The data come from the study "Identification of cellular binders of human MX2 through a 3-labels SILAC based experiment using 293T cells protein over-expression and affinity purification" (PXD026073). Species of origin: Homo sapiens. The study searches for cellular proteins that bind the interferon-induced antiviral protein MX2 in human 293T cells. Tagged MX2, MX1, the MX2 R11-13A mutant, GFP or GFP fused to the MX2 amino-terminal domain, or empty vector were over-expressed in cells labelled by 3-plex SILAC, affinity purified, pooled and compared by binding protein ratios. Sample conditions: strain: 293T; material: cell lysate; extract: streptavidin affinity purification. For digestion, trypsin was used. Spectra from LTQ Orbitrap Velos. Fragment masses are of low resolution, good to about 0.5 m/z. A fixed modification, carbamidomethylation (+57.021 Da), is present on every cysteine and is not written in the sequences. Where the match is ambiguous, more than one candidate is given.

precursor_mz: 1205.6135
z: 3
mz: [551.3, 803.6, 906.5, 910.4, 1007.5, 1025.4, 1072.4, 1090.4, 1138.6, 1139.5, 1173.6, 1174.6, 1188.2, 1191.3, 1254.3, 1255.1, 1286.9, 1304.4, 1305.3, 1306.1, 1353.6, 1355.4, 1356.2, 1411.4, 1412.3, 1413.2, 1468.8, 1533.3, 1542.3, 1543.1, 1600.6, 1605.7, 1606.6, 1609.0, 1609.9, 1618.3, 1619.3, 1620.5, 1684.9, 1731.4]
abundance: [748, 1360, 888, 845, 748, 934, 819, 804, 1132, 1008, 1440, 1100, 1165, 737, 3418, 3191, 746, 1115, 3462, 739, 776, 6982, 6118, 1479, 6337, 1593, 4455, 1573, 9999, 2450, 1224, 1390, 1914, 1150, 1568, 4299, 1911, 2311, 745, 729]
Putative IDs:
- CSEGVFLLTTTPR(+10)PVIVEPLEQLDDEDGLPEK(+8): 90%
Modified residues: a heavy SILAC label on R13 and a heavy SILAC label on K32
Molecular formula: C146[13C]12H254N32[15N]6O55S
Theoretical neutral mass: 3613.8192 Da
Intensity explained: 41%
Backbone bonds with an ion: 11 of 31
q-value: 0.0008
Protein match: Splicing factor, proline- and glutamine-rich (SFPQ, P23246)
Location: 431-462
Organism: Homo sapiens
Identified fragments: 551.3 [y5], 803.6 [y14 2+], 906.5 [b8], 910.4 [y8], 1025.4 [y9], 1072.4 [y19 2+], 1090.4 [b10-H2O], 1138.6 [y10], 1139.5 [y10 isotope], 1254.3 [y22 2+], 1286.9 [b23-H2O 2+], 1304.4 [y23 2+], 1353.6 [b24 2+], 1355.4 [y24 2+], 1542.3 [y27 2+], 1605.7 [y14], 1609.0 [b29-H2O 2+], 1684.9 [y30 2+]